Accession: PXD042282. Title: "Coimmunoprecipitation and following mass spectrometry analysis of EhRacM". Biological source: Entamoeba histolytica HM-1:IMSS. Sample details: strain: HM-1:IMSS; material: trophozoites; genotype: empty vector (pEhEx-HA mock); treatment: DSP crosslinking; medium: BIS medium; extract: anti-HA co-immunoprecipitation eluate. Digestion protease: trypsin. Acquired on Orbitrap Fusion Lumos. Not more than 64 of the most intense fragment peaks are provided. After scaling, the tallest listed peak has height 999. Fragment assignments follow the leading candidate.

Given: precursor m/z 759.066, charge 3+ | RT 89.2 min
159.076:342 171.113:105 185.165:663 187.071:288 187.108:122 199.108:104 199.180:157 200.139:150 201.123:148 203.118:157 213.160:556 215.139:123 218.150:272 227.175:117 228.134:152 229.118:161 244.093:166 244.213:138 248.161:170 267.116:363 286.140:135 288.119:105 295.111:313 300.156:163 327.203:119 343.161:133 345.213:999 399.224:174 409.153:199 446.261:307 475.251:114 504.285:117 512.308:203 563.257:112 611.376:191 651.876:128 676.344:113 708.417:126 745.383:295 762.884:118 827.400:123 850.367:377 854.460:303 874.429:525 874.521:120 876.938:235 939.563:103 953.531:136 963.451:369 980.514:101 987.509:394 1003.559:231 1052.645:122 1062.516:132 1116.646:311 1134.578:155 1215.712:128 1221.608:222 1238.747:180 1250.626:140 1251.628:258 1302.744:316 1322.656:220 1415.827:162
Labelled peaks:
* 248.161 = y2 +TK
* 345.213 = y3 +P
* 446.261 = y4 +T
* 745.383 = y7 +NNA
* 874.429 = y8 +E
* 987.509 = y9 +L
* 1134.578 = y10 +F
* 1221.608 = y11 +S
* 1322.656 = y12 +T
* 213.160 = b2 +VL
* 512.308 = b5 +LDA
* 611.376 = b6 +V
* 854.460 = b8 +QD
* 953.531 = b9 +V
* 327.203 = y3-18
* 185.165 = a2
* 286.140 = internal-DAV
* 300.156 = internal-LDA
* 343.161 = internal-VQD
* 399.224 = internal-LDAV
Suggested sequence: VLLDAVQDVTSFLENNATPTK
ID confidence: 99%
Formula: C100H163N25O35
Matched intensity: 43%
Protein: Endoplasmic reticulum chaperone BIP (EHI_199590, C4M770)
Location: 592-612
Order not fixed by the main ion series: V1-L2, L3-A5, Q7-D8, N15-A17, T20-K21
Another precursor seems to contribute: DATPAHEQIVSGEATLLSVLETLRPLM[Oxidation]K (4+, m/z 759.66): b2 187.071, b3 288.119, y4 504.285, b8 850.367, y7 874.521, b9 963.451, y8 1003.559, b10 1062.516, y9 1116.646, y10 1215.712, y11 1302.744, y12 1415.827